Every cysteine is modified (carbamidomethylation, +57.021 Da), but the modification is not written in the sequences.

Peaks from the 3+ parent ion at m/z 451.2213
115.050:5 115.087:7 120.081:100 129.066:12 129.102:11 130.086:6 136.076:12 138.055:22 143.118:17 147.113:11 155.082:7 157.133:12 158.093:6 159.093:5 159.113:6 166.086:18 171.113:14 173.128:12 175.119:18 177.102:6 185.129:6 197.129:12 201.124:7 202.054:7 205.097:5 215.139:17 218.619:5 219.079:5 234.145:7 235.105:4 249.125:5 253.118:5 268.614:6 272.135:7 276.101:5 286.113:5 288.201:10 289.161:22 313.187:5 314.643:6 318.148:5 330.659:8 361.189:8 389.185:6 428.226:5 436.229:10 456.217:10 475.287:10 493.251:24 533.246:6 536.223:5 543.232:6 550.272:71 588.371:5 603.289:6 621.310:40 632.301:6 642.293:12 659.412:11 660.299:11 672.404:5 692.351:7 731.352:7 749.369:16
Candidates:
#1 VAGGGGGFGAAGGFGGR, probability 99%
Modified residues: none; Chemical formula: C58H86N20O18; Monoisotopic mass: 1350.6429 Da; Mass error: -0.6 ppm; Bonds covered: 10 of 16; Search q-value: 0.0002; Species: Homo sapiens; Observed mass: 1350.642 Da; Stretches of unproven order: V1-A2
Peak identities:
115.050 5 GG internal
115.087 7 ?
120.081 100 immonium F
129.066 12 AG internal
129.102 11 ?
130.086 6 ?
136.076 12 ?
138.055 22 ?
143.118 17 a2+
147.113 11 ?
155.082 7 ?
157.133 12 ?
158.093 6 y1-NH3+
159.093 5 ?
159.113 6 ?
166.086 18 ?
171.113 14 b2+
173.128 12 ?
175.119 18 y1+
177.102 6 GF-CO internal
185.129 6 ?
197.129 12 ?
201.124 7 ?
202.054 7 ?
205.097 5 GF internal
215.139 17 ?
218.619 5 y4++
219.079 5 ?
234.145 7 ?
235.105 4 ?
249.125 5 ?
253.118 5 ?
268.614 6 ?
272.135 7 y3-NH3+
276.101 5 ?
286.113 5 ?
288.201 10 ?
289.161 22 y3+
313.187 5 ?
314.643 6 ?
318.148 5 ?
330.659 8 ?
361.189 8 ?
389.185 6 ?
428.226 5 a7+
436.229 10 y4+
456.217 10 b7+
475.287 10 ?
493.251 24 y5+
533.246 6 y6-NH3+
536.223 5 ?
543.232 6 ?
550.272 71 y6+
588.371 5 ?
603.289 6 b8+
621.310 40 y7+
632.301 6 ?
642.293 12 b9-H2O+
659.412 11 ?
660.299 11 ?
672.404 5 ?
692.351 7 y8+
731.352 7 b10+
749.369 16 y9+

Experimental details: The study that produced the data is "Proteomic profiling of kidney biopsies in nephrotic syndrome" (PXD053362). Organism(s): Homo sapiens. Recorded for this sample: material: laser-microdissected kidney biopsy tissue (FFPE); clinical group: idiopathic nephrotic syndrome. Enzyme: trypsin. The peptide ions were fragmented by HCD; the mass spectrometer was Orbitrap Exploris 480.